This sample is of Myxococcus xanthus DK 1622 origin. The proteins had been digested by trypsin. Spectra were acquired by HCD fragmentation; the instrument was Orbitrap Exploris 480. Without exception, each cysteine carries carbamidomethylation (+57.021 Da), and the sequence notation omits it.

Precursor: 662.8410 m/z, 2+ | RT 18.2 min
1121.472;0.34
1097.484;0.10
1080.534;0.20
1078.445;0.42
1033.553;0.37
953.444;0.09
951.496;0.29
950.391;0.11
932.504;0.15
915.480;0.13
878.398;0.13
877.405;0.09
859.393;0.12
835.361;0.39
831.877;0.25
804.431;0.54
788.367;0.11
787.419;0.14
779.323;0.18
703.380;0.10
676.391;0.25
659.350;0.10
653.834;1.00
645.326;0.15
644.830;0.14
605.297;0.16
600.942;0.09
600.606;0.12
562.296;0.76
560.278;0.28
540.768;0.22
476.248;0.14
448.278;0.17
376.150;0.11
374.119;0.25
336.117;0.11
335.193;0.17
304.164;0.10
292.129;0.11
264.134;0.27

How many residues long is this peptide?
Residues: 11.

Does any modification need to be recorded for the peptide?
No modification to report.

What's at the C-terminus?
Lysine (K)

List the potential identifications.
QYTQQLDLTSK
Match probability: 99%

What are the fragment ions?
264.134 = a2 | 292.129 = b2 | 335.193 = y3 | 376.150 = b3-NH3 | 448.278 = y4 | 653.834 = precursor-H2O 2+ | 676.391 = y6 | 787.419 = y7-NH3 | 859.393 = b7-H2O | 877.405 = b7 | 915.480 = y8-NH3 | 932.504 = y8 | 1033.553 = y9

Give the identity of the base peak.
m/z 653.834 = precursor-H2O 2+; the whole peptide after loss of water.

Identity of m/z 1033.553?
mz=1033.553; ion=y9; description=the last 9 residues (TQQLDLTSK), charge 1+